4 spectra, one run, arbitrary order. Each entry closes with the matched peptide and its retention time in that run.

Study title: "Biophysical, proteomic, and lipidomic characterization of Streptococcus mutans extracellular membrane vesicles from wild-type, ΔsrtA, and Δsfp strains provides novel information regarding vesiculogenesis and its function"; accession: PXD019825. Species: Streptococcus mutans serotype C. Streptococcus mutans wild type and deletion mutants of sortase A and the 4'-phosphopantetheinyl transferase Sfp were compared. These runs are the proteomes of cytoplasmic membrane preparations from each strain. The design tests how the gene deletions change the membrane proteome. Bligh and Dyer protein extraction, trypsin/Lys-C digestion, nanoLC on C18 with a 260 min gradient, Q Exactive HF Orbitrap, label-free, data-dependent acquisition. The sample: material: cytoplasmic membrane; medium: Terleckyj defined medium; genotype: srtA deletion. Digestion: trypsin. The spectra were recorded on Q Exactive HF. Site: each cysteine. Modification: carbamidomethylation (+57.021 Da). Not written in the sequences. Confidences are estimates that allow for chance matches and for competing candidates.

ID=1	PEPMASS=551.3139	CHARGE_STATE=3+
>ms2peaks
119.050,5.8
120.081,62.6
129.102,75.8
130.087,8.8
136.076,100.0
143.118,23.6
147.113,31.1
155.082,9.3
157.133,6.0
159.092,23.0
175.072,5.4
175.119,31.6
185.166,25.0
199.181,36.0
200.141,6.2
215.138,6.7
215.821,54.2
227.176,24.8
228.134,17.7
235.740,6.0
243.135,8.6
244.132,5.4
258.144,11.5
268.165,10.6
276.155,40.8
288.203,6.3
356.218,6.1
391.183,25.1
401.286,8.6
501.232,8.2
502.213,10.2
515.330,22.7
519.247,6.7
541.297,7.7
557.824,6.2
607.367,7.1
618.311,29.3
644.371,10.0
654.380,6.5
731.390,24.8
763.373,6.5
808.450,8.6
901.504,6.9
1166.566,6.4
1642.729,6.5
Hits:
#1 LLELNAPGIIVQN(deam)EK: 99%
Interpreted peaks:
y1-H2O	129.102
y1-NH3	130.087
y1	147.113
a2	199.181
b2	227.176
y2-H2O	258.144
int(PGI)	268.165
y2	276.155
b3	356.218
y3	391.183
y4-H2O	501.232
y4-NH3	502.213
y4	519.247
y5	618.311
b6	654.380
y6	731.390
b8	808.450
y8	901.504
Elution time: 87.5 minutes

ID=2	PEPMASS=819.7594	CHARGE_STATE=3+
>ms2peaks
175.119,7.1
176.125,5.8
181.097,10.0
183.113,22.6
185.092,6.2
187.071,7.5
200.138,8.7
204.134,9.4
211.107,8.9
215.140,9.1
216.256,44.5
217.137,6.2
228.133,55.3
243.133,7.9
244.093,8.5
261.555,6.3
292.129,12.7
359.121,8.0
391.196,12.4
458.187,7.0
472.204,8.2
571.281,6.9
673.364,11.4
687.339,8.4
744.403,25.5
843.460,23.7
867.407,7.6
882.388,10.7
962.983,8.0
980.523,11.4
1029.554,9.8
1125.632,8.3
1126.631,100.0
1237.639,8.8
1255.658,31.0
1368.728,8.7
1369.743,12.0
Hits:
#1 LNYQVDDQLLEPSVVAHQ(deam)FLK: 95%
Interpreted peaks:
int(PS)	185.092
a2	200.138
y3(2+)	204.134
b2-NH3	211.107
int(LE-CO)	215.140
b2	228.133
int(LE)	243.133
int(DQ)	244.093
int(YQ)	292.129
b3	391.196
int(QVDD)	458.187
int(DDQL)	472.204
y5	673.364
y6	744.403
y7	843.460
y9	1029.554
y10	1126.631
y11-H2O	1237.639
y11	1255.658
y12	1368.728
y12 isotope	1369.743
Elution time: 107.0 minutes

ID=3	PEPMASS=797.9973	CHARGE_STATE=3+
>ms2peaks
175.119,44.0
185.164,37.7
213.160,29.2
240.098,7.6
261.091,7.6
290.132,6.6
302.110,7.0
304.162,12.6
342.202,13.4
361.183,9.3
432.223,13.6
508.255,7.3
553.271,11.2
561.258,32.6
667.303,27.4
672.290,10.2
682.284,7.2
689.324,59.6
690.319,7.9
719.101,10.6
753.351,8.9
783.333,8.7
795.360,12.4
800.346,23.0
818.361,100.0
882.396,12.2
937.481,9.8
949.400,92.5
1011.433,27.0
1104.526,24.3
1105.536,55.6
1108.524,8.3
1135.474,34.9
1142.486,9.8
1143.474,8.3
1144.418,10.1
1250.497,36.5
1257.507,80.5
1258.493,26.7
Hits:
#1 IGETHEGASQ(deam)MDWMEQEQER: 98%
Interpreted peaks:
y1	175.119
int(Q(deam)M)	261.091
y2	304.162
y3	432.223
y4	561.258
b6	667.303
y5-NH3	672.290
y10-H2O(2+)	682.284
y5	689.324
b8	795.360
y6-H2O	800.346
y6	818.361
b9	882.396
y7	949.400
b10	1011.433
y8	1135.474
b11	1142.486
y9	1250.497
b12	1257.507
Elution time: 58.6 minutes

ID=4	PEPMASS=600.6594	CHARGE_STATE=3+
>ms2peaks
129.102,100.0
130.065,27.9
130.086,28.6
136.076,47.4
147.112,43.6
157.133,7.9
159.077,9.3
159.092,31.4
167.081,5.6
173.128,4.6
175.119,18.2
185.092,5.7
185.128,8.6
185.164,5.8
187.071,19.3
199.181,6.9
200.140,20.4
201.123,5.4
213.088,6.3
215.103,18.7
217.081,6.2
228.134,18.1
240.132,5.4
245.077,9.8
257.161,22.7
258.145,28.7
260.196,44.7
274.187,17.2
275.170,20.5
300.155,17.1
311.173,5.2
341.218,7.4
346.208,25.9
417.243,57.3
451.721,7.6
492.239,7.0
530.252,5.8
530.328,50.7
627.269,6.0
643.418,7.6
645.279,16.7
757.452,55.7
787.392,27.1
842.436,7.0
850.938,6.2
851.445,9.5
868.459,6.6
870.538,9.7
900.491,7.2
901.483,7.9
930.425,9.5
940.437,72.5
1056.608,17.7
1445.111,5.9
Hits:
#1 VN(deam)EGSKQWINIIAAQK: 98%
Interpreted peaks:
y1-H2O	129.102
y1-NH3	130.086
y1	147.112
immonium W	159.092
b2	215.103
y2-H2O	257.161
y2-NH3	258.145
y2	275.170
int(INI)	341.218
y3	346.208
y4	417.243
y5	530.328
y6	643.418
y7	757.452
y15-NH3(2+)	842.436
y15(2+)	850.938
y15(2+) isotope	851.445
y8	870.538
b8	930.425
y9	1056.608
Elution time: 73.9 minutes